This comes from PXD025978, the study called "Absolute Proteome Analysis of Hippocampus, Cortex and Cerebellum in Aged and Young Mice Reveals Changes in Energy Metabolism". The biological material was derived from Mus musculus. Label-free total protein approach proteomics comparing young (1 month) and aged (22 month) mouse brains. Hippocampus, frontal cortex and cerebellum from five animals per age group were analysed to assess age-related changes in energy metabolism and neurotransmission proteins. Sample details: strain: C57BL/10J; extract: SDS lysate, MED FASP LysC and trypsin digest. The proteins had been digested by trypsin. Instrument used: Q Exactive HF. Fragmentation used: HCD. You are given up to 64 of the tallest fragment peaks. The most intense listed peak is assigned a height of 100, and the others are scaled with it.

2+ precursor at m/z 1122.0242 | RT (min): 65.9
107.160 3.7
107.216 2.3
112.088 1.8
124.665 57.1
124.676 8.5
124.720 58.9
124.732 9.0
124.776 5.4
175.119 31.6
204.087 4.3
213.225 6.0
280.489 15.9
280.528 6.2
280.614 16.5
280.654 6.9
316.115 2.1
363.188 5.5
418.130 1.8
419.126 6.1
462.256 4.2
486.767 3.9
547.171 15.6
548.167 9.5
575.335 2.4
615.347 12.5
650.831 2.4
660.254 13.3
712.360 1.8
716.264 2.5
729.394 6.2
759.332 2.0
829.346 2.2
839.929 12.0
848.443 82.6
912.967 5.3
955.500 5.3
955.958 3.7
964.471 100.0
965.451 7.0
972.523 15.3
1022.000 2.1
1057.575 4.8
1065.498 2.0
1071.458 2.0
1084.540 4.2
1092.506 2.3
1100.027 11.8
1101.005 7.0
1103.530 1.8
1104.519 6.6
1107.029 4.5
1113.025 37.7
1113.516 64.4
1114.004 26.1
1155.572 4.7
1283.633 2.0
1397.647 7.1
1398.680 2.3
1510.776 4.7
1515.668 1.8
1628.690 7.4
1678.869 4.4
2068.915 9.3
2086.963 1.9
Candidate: (ac)-ASDCEPALNQAESRNPTLER 0.99
Mods: acetylation on the N-terminus
Cleavages seen: 13 of 19
Protein match: Neurochondrin (Ncdn, Q9Z0E0)
Observed mass: 2242.034 Da
Fragment assignments:
107.160 3.7 unassigned
107.216 2.3 unassigned
112.088 1.8 R-NH3 immonium
124.665 57.1 unassigned
124.676 8.5 unassigned
124.720 58.9 unassigned
124.732 9.0 unassigned
124.776 5.4 unassigned
175.119 31.6 y(1)
204.087 4.3 unassigned
213.225 6.0 unassigned
280.489 15.9 unassigned
280.528 6.2 unassigned
280.614 16.5 unassigned
280.654 6.9 unassigned
316.115 2.1 b(3)
363.188 5.5 unassigned
418.130 1.8 unassigned
419.126 6.1 b(4)
462.256 4.2 unassigned
486.767 3.9 unassigned
547.171 15.6 unassigned
548.167 9.5 b(5)
575.335 2.4 unassigned
615.347 12.5 y(5)
650.831 2.4 y(11)++
660.254 13.3 unassigned
712.360 1.8 y(6)-NH3
716.264 2.5 b(7)
729.394 6.2 y(6)
759.332 2.0 unassigned
829.346 2.2 b(8)
839.929 12.0 y(15)-NH3++
848.443 82.6 y(15)++
912.967 5.3 y(16)++
955.500 5.3 y(8)-NH3
955.958 3.7 y(17)-NH3++
964.471 100.0 y(17)++
965.451 7.0 unassigned
972.523 15.3 y(8)
1022.000 2.1 y(18)++
1057.575 4.8 unassigned
1065.498 2.0 y(19)++
1071.458 2.0 b(10)
1084.540 4.2 y(9)-NH3
1092.506 2.3 unassigned
1100.027 11.8 unassigned
1101.005 7.0 unassigned
1103.530 1.8 unassigned
1104.519 6.6 unassigned
1107.029 4.5 unassigned
1113.025 37.7 precursor-H2O++
1113.516 64.4 precursor-NH3++
1114.004 26.1 unassigned
1155.572 4.7 y(10)-NH3
1283.633 2.0 y(11)-NH3
1397.647 7.1 unassigned
1398.680 2.3 unassigned
1510.776 4.7 y(13)-NH3
1515.668 1.8 unassigned
1628.690 7.4 b(15)
1678.869 4.4 y(15)-NH3
2068.915 9.3 b(19)
2086.963 1.9 unassigned